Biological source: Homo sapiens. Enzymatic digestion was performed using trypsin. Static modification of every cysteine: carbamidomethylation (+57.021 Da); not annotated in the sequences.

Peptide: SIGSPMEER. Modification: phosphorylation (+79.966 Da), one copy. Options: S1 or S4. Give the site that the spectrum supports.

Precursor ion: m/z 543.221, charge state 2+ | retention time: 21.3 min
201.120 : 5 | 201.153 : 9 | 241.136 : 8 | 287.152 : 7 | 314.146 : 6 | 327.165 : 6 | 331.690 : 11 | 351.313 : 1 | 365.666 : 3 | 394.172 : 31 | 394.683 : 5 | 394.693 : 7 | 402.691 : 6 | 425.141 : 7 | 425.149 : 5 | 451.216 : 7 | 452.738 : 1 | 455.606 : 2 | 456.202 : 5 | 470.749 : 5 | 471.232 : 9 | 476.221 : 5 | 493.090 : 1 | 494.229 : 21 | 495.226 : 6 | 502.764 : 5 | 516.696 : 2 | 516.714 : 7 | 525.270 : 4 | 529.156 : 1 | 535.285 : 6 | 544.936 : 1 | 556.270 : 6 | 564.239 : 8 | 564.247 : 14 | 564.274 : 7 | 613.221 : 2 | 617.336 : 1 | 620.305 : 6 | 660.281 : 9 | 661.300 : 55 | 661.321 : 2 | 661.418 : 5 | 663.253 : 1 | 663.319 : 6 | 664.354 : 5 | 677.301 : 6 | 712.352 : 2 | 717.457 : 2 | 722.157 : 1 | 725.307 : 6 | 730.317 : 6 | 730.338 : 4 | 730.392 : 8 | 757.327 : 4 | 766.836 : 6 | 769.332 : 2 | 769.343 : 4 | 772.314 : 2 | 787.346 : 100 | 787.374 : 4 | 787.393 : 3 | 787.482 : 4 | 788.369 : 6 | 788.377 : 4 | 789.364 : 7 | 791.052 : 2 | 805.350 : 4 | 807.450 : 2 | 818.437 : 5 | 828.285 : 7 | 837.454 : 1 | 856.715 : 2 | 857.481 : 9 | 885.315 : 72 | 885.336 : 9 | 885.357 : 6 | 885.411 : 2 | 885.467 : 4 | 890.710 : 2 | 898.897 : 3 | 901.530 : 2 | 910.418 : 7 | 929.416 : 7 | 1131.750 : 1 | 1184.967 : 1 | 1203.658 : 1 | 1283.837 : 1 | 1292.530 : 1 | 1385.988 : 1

Assigned site S4: SIGS(ph)PMEER. Putting the modification on S4 matches b_2 at 201.120, y_6 at 828.285 and y_7 at 885.315; putting it on S1 does not.

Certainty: very strong
Peaks accounted for: {"201.120": "b_2", "327.165": "b_4-H3PO4", "365.666": "y_6-H3PO4++", "394.172": "y_7-H3PO4++", "425.141": "b_4", "494.229": "precursor-H3PO4++", "564.247": "y_4", "661.300": "y_5", "730.317": "y_6-H3PO4", "787.346": "y_7-H3PO4", "828.285": "y_6", "885.315": "y_7"}